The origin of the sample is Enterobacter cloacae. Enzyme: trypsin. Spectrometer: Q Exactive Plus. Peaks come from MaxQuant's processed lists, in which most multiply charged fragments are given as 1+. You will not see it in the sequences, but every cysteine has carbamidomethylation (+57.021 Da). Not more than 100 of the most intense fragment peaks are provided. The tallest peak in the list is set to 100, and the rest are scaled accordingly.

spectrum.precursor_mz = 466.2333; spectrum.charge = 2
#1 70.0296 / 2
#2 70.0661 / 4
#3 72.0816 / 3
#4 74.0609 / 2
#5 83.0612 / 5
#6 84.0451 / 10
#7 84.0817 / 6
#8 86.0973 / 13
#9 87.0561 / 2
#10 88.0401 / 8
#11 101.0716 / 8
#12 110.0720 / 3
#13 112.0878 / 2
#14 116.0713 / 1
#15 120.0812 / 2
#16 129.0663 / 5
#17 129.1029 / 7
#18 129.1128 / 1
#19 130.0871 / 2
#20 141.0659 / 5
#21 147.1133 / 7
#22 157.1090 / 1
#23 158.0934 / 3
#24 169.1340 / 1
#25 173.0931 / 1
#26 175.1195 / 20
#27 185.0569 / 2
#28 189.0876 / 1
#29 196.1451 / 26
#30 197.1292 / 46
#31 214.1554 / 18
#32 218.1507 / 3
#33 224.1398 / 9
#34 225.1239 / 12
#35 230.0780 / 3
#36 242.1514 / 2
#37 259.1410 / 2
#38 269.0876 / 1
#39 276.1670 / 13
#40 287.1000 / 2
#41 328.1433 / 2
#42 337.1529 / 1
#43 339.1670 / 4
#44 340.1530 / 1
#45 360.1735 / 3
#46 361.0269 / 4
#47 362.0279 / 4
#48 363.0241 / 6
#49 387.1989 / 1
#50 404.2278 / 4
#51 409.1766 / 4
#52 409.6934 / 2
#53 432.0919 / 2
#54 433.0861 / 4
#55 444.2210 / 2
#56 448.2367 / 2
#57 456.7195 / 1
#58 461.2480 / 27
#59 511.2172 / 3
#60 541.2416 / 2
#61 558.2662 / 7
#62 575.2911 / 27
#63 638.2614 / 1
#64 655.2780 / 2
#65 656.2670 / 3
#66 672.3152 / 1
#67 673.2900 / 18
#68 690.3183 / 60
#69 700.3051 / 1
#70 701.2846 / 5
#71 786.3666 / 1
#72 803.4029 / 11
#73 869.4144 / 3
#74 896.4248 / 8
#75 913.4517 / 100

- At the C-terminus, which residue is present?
  Arginine, symbol R.

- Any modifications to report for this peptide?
  No, none.

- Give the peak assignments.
  74.0609: immonium T; 84.0451: immonium Q-NH3; 86.0973: immonium L/I; 87.0561: immonium N; 88.0401: immonium D; 101.0716: a1; 112.0878: immonium R-NH3; 129.1128: immonium R; 157.1090: y1-H2O; 158.0934: y1-NH3; 175.1195: y1; 214.1554: a2; 224.1398: b2-H2O; 225.1239: b2-NH3; 230.0780: internal-DN; 242.1514: b2; 259.1410: y2-NH3; 276.1670: y2; 287.1000: internal-DNG; 337.1529: y6-NH3^2; 339.1670: b3-H2O; 340.1530: b3-NH3; 387.1989: y3-NH3; 404.2278: y3; 444.2210: y4-NH3; 461.2480: y4; 511.2172: b5-NH3; 558.2662: y5-NH3; 575.2911: y5; 673.2900: y6-NH3; 690.3183: y6; 803.4029: y7

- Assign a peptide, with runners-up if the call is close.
  QLDNGQTR
Reliability: confident

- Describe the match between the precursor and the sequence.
  The theoretical value, m/z 466.2332, yields a relative error of +0.1 ppm.

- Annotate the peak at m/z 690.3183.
  That peak, m/z 690.3183, is y6: the last 6 residues (DNGQTR), charge 1+.

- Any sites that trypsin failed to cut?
  Zero.

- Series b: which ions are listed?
  b2.